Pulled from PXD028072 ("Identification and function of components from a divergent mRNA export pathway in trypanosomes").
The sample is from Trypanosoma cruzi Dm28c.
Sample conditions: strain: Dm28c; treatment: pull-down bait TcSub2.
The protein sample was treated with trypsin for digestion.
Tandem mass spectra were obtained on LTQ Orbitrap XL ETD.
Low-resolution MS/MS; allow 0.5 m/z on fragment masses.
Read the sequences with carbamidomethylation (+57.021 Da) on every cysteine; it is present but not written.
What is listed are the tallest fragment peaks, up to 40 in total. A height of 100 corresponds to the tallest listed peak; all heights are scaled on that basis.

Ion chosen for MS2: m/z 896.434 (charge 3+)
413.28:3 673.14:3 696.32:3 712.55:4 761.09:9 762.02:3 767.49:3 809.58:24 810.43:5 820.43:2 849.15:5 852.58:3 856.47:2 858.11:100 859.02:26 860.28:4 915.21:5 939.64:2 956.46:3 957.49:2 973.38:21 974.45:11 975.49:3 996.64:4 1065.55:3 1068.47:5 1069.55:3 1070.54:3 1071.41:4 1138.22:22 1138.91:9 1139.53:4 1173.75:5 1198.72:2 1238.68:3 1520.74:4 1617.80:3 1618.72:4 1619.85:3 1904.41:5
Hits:
  LVEAPADYNPPPPEEPNFYELASK	good, 90%
Elemental formula: C124H179N27O40 | Intensity explained: 71% | Bond coverage: 9 of 23 | Source protein: Splicing factor 3B subunit 1 (TCDM_06414, V5BGS5) | Species: Trypanosoma cruzi
Fragment ions:
413.28: b4
696.32: b7
712.55: y12^2+
761.09: y13^2+
809.58: y14^2+
858.11: y15^2+
915.21: y16^2+
956.46: b9-17
957.49: b9-17 isotope
973.38: b9
974.45: b9 isotope
996.64: y17^2+
1068.47: y9
1069.55: y9 isotope
1070.54: b10
1138.22: y20^2+
1139.53: a11
1173.75: y21^2+
1520.74: y13
1617.80: y14